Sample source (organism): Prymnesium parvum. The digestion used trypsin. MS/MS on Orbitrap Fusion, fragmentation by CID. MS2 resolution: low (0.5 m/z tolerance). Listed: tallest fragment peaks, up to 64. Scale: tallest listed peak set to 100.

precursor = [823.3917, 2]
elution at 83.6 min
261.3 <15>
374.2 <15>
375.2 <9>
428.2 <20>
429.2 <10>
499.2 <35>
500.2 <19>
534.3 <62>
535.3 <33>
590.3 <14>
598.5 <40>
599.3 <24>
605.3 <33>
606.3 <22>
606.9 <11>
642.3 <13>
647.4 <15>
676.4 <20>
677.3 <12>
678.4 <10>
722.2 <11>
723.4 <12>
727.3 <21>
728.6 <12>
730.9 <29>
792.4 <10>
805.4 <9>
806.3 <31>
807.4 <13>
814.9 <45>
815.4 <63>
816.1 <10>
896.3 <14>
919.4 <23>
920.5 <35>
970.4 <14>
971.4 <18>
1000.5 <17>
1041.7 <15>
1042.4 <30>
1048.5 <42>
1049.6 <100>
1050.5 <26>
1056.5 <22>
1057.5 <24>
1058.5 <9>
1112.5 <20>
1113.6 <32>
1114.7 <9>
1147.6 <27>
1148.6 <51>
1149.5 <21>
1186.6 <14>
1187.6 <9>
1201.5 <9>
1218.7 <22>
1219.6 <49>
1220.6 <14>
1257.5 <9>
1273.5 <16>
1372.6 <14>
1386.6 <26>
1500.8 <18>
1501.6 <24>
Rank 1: ADIGAAVENEAAC(cam)LNK
Match confidence: 0.99
Alternative assignments: nothing close
Mods: carbamidomethylation on C13 | Precursor error: -5.4 ppm | Cleavages seen: 9 of 15
Fragment matches: 374.2 -> y3 | 534.3 -> y4 | 605.3 -> y5 | 676.4 -> y6 | 805.4 -> y7 | 919.4 -> y8 | 1048.5 -> y9 | 1147.6 -> y10 | 1218.7 -> y11 | 428.2 -> b5 | 499.2 -> b6 | 598.5 -> b7 | 727.3 -> b8 | 970.4 -> b10 | 1041.7 -> b11 | 1112.5 -> b12 | 814.9 -> p-H2O^2 | 677.3 -> y6+i